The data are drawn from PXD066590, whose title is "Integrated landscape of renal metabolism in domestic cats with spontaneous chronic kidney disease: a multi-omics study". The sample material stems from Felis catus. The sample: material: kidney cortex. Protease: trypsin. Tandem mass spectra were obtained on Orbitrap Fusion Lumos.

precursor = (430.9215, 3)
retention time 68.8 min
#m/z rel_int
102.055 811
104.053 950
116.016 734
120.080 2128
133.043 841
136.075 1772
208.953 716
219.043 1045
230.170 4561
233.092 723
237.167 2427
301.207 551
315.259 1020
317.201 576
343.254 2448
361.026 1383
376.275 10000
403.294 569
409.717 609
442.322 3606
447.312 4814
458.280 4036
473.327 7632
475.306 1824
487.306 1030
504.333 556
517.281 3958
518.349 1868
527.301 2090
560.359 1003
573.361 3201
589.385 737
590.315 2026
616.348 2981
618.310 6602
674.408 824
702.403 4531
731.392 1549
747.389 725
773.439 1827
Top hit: (tmt)-IDC(cam)LSPK(tmt)
Est. probability: 0.98
Mods: a TMT 6/10/11-plex tag on the N-terminus, carbamidomethylation on C3 and a TMT 6/10/11-plex tag on K7; Monoisotopic mass: 1289.7419 Da; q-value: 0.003; Organism: Felis catus; Neutral mass: 1289.743 Da
Peak assignments:
mz,ion
133.043,C(cam) immonium
230.170,tag ion
237.167,y2++
315.259,a1
343.254,b1
376.275,y1
458.280,b2
473.327,y2
560.359,y3
590.315,a3
618.310,b3
731.392,b4